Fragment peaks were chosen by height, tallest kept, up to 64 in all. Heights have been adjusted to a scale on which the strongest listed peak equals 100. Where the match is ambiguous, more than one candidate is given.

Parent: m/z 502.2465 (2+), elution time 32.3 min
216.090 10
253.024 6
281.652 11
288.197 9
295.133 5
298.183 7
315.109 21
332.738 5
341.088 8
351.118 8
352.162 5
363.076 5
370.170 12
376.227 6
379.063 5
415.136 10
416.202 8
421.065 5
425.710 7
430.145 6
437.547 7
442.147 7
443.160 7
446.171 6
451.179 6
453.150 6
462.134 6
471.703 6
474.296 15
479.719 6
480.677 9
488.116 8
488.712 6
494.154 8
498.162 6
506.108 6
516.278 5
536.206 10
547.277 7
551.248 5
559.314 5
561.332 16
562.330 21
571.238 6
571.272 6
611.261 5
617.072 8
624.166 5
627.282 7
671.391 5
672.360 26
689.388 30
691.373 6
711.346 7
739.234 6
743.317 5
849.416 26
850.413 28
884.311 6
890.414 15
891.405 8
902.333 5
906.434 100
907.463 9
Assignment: PGC[+57.0215]QSVISR
Match confidence: 0.99
Molecular formula: C40H70N14O14S
Theoretical neutral mass: 1002.4917 Da
Error: -13.2 ppm
Matched intensity: 43%
Bonds covered: 5 of 8
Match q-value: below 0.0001
Observed mass: 1002.478 Da
Order not shown by the fragments: V6-R9
Peak labels:
216.090 10 unknown
253.024 6 unknown
281.652 11 unknown
288.197 9 unknown
295.133 5 unknown
298.183 7 unknown
315.109 21 b3
332.738 5 unknown
341.088 8 unknown
351.118 8 unknown
352.162 5 unknown
363.076 5 unknown
370.170 12 unknown
376.227 6 unknown
379.063 5 unknown
415.136 10 unknown
416.202 8 y7-H2O 2+
421.065 5 unknown
425.710 7 unknown
430.145 6 unknown
437.547 7 unknown
442.147 7 unknown
443.160 7 b4
446.171 6 unknown
451.179 6 unknown
453.150 6 unknown
462.134 6 unknown
471.703 6 unknown
474.296 15 y4
479.719 6 unknown
480.677 9 unknown
488.116 8 unknown
488.712 6 unknown
494.154 8 unknown
498.162 6 unknown
506.108 6 unknown
516.278 5 unknown
536.206 10 unknown
547.277 7 unknown
551.248 5 unknown
559.314 5 unknown
561.332 16 y5
562.330 21 unknown
571.238 6 unknown
571.272 6 unknown
611.261 5 b6-H2O
617.072 8 unknown
624.166 5 unknown
627.282 7 unknown
671.391 5 unknown
672.360 26 y6-NH3
689.388 30 y6
691.373 6 unknown
711.346 7 unknown
739.234 6 unknown
743.317 5 unknown
849.416 26 y7
850.413 28 y7 13C
884.311 6 unknown
890.414 15 unknown
891.405 8 unknown
902.333 5 unknown
906.434 100 y8
907.463 9 unknown

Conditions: The sample: organism: Macaca fascicularis; material: sperm. The protein sample was treated with trypsin for digestion. Measurements were performed with timsTOF Pro as the instrument.